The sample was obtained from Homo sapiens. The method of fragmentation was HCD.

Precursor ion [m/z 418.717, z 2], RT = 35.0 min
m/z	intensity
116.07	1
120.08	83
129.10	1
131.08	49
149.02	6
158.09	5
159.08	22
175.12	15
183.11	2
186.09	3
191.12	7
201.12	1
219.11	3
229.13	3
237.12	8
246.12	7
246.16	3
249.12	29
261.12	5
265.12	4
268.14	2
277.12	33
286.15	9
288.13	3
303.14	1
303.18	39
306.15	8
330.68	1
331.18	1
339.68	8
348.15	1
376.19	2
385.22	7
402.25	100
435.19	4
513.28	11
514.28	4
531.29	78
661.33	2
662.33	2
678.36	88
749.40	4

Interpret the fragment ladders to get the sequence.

The precursor at m/z 418.717, charge 2+, has a neutral mass of 835.419 Da.

Here is the y series, read from the C-terminus and starting from water plus a proton (19.018):
y1 175.12: +156.10 = R
y2 246.16: +71.04 = A
y3 303.18: +57.02 = G
y4 402.25: +99.07 = V
y5 531.29: +129.04 = E
y6 678.36: +147.07 = F
y7 749.40: +71.04 = A
Gap between the last y ion and the whole peptide (MH+): 87.03 = S

b fragments, read from the N-terminus, starting with one proton (1.007):
b2 159.08: +158.07 = a gap consistent with A + S, or G + T
b3 306.15: +147.07 = F
b4 435.19: +129.04 = E

The assignment is SAFEVGAR, and calculation gives its mass as 835.419 Da.

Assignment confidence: 99%
Ion assignments: {"402.25": "y4", "678.36": "y6", "120.08": "F immonium", "531.29": "y5", "131.08": "a2", "303.18": "y3", "277.12": "int(FE)", "249.12": "int(FE-CO)", "159.08": "b2", "175.12": "y1", "513.28": "y5-H2O", "286.15": "y3-NH3", "339.68": "y6 2+", "306.15": "b3", "385.22": "y4-NH3", "191.12": "int(AF-CO)", "158.09": "y1-NH3", "749.40": "y7", "435.19": "b4", "246.16": "y2", "219.11": "int(AF)", "229.13": "y2-NH3", "288.13": "b3-H2O", "376.19": "int(FEV)", "661.33": "y6-NH3", "348.15": "int(AFE)", "330.68": "y6-H2O 2+"}